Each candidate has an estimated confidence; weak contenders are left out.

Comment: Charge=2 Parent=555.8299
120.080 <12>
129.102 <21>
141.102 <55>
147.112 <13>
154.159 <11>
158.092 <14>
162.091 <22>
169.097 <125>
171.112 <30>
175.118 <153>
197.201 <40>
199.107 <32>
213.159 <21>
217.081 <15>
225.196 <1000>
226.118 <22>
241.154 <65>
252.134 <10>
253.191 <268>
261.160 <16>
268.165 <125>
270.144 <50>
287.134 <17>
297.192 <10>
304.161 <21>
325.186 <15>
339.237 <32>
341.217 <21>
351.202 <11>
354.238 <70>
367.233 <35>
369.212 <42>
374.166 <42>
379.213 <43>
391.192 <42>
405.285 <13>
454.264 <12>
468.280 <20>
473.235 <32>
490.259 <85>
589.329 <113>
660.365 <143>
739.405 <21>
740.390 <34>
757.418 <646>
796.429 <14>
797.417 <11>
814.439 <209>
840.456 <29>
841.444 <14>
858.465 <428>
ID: [Delta:H(2)C(2)]-LITPAVVSER
Certainty: 0.85
Mods: an acetaldehyde adduct on the N-terminus
Calculated mass: 1109.6445 Da
Error: +0.7 ppm
Share of listed intensity explained: 86%
Bonds covered: 8 of 9
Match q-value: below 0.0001
Protein: Small ribosomal subunit protein eS25 (RPS25, P62851)
Protein's organism: Homo sapiens
Measured neutral mass: 1109.645 Da
Assigned peaks: [(141.102, "internal PA-CO"), (158.092, "y1-NH3"), (169.097, "internal PA"), (171.112, "internal AV"), (175.118, "y1"), (199.107, "internal TP"), (217.081, "internal SE"), (225.196, "a2"), (252.134, "internal TPA-H2O"), (253.191, "b2"), (268.165, "internal PAV"), (270.144, "internal TPA"), (287.134, "y2-NH3"), (304.161, "y2"), (354.238, "b3"), (367.233, "internal PAVV"), (369.212, "internal TPAV"), (374.166, "y3-NH3"), (379.213, "y7++"), (391.192, "y3"), (454.264, "internal PAVVS"), (473.235, "y4-NH3"), (490.259, "y4"), (589.329, "y5"), (660.365, "y6"), (739.405, "y7-H2O"), (740.390, "y7-NH3"), (757.418, "y7"), (840.456, "y8-H2O"), (841.444, "y8-NH3"), (858.465, "y8")]

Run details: The sample was sourced from Homo sapiens. The study characterises S656, a molecular glue degrader that drives CRL4-dependent degradation of cyclin K, found in a phenotypic screen of primary acute myeloid leukemia specimens. Whole-proteome mass spectrometry compared OCI-AML5 cells treated for 5 hours with 8 µM S656 or DMSO vehicle in biological triplicate. The sample: strain: OCI-AML5; material: cells. The peptides come from proteins digested with trypsin. Precursors were fragmented using HCD; instrument: Q Exactive HF.